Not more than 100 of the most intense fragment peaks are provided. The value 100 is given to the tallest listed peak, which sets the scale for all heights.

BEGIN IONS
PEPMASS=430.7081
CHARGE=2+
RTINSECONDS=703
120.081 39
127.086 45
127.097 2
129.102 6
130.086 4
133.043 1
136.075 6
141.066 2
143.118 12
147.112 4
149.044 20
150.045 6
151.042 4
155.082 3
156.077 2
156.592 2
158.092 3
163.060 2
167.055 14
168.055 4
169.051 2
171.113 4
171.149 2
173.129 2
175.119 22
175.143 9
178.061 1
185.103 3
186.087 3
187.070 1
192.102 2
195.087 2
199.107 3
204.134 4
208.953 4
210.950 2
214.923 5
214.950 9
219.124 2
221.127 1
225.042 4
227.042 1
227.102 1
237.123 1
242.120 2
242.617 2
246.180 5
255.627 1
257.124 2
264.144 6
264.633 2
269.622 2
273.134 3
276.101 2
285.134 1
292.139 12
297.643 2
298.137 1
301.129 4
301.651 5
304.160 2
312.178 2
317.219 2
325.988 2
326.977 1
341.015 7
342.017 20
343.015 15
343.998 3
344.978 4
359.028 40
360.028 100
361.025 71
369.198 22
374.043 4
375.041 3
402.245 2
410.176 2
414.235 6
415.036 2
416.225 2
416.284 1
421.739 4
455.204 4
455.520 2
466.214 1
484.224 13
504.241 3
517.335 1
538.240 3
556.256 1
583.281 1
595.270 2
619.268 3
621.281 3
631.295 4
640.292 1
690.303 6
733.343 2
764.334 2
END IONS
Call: GLADAEER
Conf.: tentative, 50%
Measured neutral mass: 859.402 Da
Assignments: 175.12: y1; 143.12: a2; 690.30: y6; 301.13: y5-H2O++; 171.11: b2; 504.24: y4; 619.27: y5; 158.09: y1-NH3; 304.16: y2

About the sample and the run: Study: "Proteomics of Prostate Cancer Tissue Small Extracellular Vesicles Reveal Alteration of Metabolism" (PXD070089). Species sampled: Mus musculus. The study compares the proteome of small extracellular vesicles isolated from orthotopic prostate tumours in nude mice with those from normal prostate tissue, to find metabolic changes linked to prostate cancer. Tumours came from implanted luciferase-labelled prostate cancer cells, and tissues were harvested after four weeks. Experimental condition: material: prostate tissue small extracellular vesicles; extract: ultracentrifugation with iodixanol density cushion. The proteins underwent trypsin digestion. How were the spectra acquired? On Q Exactive HF, using HCD.